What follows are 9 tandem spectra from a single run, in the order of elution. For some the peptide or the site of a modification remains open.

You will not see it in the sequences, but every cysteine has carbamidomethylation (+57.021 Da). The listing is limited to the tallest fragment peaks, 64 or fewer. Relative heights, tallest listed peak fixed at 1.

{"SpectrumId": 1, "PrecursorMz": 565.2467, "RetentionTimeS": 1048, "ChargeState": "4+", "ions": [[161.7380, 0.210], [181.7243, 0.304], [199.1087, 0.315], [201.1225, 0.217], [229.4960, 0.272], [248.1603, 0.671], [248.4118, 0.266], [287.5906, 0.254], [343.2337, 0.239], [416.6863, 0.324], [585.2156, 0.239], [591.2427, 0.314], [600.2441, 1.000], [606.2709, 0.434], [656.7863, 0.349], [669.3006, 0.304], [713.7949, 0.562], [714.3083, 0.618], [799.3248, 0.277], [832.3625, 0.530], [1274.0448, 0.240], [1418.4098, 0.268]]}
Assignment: RPDNADYHDDLNPENEDTK 90%
Formula: C92H136N28O39; Mass error: +2.5 ppm; Matched intensity: 51%; Cleavages seen: 6 of 18
Interpreted peaks: y2 = 248.1603, b7++ = 416.6863, PENED internal = 585.2156, b10-H2O++ = 591.2427, b10++ = 600.2441, y5 = 606.2709, b11++ = 656.7863, b6 = 669.3006, b7 = 832.3625

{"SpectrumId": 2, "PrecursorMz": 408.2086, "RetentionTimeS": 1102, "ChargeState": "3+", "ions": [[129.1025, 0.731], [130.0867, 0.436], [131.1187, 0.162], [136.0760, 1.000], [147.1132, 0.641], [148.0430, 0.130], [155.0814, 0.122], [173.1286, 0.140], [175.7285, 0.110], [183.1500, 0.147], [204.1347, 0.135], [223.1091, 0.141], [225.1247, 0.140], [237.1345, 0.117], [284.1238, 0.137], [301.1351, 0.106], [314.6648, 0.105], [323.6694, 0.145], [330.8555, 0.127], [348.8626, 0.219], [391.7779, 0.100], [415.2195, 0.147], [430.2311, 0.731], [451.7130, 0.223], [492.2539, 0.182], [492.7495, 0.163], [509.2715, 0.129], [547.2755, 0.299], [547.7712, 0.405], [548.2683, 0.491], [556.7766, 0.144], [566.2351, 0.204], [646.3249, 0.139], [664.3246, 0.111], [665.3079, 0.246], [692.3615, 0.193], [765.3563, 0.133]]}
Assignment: no peptide assigned

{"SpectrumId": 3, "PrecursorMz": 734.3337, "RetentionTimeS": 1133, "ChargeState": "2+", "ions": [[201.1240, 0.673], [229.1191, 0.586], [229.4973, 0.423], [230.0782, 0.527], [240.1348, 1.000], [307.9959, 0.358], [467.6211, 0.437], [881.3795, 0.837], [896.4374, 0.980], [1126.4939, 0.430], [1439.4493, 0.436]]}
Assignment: IDNNDYNTEEIK 60%; or something unlisted 40%
Interpreted peaks: a2 = 201.1240, b2 = 229.1191, y7 = 896.4374

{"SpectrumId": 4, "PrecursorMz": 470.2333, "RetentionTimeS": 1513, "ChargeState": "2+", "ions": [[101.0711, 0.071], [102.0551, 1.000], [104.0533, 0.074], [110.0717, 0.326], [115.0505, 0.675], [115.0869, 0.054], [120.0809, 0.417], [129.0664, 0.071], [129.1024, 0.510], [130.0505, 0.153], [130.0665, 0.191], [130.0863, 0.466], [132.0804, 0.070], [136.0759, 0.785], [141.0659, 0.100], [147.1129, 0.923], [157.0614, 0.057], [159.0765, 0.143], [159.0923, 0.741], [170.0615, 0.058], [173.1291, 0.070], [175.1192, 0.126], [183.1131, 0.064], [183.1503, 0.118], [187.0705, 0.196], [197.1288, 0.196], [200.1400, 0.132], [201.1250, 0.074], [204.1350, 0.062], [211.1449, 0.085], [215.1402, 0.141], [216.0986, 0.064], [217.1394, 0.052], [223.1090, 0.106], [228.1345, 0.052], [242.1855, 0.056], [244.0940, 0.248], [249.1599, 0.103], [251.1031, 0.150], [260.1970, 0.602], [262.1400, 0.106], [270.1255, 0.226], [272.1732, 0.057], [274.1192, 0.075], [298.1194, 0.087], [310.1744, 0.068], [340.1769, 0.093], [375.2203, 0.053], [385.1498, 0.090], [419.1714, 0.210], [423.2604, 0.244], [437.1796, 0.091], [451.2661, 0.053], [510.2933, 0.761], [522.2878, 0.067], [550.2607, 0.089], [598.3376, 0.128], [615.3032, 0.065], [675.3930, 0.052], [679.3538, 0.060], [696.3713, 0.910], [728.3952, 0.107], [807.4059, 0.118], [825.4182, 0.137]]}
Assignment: GGEWSYLK 95%
Formula: C44H62N10O13; Mass error: +2.4 ppm; Matched intensity: 69%; Cleavages seen: 6 of 7
Interpreted peaks: immonium E = 102.0551, b2 = 115.0505, y1-H2O = 129.1024, y1-NH3 = 130.0863, immonium Y = 136.0759, y1 = 147.1129, GE-CO internal = 159.0765, immonium W = 159.0923, GE internal = 187.0705, a3 = 216.0986, SY-CO internal = 223.1090, y2-H2O = 242.1855, b3 = 244.0940, SY internal = 251.1031, y2 = 260.1970, WS internal = 274.1192, y5-NH3++ = 340.1769, WSY-H2O internal = 419.1714, y3 = 423.2604, WSY internal = 437.1796, y4 = 510.2933, y5 = 696.3713, y6-H2O = 807.4059, y6 = 825.4182

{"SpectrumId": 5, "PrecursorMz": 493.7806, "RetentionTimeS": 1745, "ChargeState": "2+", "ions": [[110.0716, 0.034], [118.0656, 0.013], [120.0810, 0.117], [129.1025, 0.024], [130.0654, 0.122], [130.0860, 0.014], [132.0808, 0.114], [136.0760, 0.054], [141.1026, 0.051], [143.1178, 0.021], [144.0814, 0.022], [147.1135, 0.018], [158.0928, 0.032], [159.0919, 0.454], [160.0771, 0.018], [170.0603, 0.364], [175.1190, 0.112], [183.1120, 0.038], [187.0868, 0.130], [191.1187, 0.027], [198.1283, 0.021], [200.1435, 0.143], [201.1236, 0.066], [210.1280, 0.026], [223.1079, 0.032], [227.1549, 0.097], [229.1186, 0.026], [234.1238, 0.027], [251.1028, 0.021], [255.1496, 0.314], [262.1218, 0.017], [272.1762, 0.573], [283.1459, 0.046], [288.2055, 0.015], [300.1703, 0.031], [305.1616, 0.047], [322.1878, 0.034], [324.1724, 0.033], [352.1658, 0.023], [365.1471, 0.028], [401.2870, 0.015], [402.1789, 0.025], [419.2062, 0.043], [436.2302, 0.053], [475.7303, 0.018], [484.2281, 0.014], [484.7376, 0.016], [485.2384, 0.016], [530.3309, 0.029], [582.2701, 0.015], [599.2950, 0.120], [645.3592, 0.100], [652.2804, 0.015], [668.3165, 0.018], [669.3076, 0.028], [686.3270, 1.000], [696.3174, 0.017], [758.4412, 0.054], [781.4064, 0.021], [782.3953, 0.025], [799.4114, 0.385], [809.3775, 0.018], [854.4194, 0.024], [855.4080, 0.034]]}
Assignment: EVIDEIIR 90%
Formula: C43H75N11O15; Mass error: +2.3 ppm; Matched intensity: 8%; Cleavages seen: 6 of 7
Interpreted peaks: y1-NH3 = 158.0928, y1 = 175.1190, a2 = 201.1236, b2 = 229.1186, y2 = 288.2055, y3 = 401.2870, y4 = 530.3309, y5 = 645.3592, y6 = 758.4412
Looks chimeric with: WISYNFR, charge 2, m/z 493.25; its peaks: b2 = 300.1703, y2 = 322.1878, y3 = 436.2302, y4 = 599.2950, y5 = 686.3270, y6 = 799.4114

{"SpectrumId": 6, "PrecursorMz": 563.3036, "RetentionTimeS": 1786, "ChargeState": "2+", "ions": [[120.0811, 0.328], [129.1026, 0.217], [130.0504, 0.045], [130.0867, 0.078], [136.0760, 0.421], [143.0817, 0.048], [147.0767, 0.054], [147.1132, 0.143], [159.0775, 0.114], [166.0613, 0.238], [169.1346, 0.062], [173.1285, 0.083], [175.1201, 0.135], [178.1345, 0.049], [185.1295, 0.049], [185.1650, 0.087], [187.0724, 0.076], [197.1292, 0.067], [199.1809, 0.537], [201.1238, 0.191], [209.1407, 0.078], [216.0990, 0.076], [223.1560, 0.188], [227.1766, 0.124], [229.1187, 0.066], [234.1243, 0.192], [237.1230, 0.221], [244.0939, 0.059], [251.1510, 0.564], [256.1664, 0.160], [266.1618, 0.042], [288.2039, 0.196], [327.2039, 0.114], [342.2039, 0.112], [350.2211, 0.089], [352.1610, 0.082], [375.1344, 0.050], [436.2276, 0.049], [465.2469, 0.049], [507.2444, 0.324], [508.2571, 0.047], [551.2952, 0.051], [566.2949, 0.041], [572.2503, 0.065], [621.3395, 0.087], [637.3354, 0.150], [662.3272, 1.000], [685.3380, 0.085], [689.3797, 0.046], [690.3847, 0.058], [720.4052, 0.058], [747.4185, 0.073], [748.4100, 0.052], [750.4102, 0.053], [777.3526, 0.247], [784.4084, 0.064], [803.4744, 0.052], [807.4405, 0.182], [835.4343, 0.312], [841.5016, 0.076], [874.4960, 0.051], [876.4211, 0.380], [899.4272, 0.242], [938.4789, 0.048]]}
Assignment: LIDVISM[Oxidation]YR 75%; or something unlisted 25%
Interpreted peaks: immonium Y = 136.0760, y1 = 175.1201, a2 = 199.1809, b2 = 227.1766, b3 = 342.2039, y4-CH4SO = 508.2571, y4 = 572.2503, y5-CH4SO = 621.3395, y5 = 685.3380, y6-CH4SO = 720.4052, y6 = 784.4084, y7-CH4SO = 835.4343, y7 = 899.4272
Looks chimeric with: LHVDPENFR, charge 2, m/z 563.79; its peaks: b2 = 251.1510, b3 = 350.2211, b4 = 465.2469, y5 = 662.3272, y6 = 777.3526, y7 = 876.4211

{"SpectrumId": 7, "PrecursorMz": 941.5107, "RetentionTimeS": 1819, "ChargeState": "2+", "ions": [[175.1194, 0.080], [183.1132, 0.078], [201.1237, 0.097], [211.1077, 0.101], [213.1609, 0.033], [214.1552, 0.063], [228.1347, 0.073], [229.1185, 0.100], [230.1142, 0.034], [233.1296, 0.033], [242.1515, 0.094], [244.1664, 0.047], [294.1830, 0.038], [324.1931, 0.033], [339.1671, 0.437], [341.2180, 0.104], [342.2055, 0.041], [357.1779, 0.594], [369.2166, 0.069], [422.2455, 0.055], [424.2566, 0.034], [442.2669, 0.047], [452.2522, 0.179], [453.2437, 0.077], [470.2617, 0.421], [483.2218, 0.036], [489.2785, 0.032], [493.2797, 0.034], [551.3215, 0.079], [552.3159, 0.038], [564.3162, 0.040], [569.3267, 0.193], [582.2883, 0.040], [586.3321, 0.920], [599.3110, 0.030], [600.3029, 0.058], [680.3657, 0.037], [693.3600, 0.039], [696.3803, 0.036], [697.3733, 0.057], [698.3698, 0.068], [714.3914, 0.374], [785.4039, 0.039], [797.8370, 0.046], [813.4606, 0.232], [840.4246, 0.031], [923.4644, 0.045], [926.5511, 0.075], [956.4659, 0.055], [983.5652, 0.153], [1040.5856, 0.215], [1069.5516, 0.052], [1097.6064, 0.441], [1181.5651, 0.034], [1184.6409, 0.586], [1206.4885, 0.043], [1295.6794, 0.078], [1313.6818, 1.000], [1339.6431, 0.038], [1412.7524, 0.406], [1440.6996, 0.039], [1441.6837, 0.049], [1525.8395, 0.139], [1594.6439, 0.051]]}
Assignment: unidentified

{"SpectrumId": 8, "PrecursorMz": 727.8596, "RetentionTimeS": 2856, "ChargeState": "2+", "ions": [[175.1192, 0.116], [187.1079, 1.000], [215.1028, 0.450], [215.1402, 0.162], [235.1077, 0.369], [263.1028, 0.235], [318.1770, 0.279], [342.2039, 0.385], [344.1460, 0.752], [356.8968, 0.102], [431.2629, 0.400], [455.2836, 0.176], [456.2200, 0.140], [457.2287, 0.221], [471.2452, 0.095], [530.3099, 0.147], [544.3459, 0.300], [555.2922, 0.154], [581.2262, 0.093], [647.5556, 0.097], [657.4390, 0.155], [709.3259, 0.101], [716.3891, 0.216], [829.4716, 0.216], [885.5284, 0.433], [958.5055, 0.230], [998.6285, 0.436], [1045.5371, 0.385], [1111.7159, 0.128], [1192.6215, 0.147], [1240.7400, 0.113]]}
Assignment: no confident match
A peptide near this m/z would explain some peaks: DVELLDLIILGNK, charge 2, m/z 727.93; its peaks: b2 = 215.1028, y3 = 318.1770, b3 = 344.1460, y4 = 431.2629, b4 = 457.2287, y5 = 544.3459, y9 = 998.6285, y10 = 1111.7159

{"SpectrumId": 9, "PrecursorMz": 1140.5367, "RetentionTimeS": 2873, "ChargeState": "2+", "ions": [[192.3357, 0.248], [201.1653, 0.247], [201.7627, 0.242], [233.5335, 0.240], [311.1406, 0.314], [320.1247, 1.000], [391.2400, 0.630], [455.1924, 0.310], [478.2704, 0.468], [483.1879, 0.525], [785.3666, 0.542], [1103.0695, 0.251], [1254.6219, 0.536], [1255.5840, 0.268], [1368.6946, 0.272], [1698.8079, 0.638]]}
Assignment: unidentified

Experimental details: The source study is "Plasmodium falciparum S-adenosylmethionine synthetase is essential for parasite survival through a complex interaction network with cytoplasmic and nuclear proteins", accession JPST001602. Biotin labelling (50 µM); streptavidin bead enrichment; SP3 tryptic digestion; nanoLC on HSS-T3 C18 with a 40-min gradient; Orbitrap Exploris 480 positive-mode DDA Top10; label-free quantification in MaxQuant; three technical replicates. The sample: organism: Plasmodium falciparum; strain: NF54; extract: streptavidin pull-down of biotinylated proteins; method: nanoLC-MS/MS Orbitrap Exploris 480 DDA positive mode. The proteins were cleaved with trypsin. The method of fragmentation was HCD.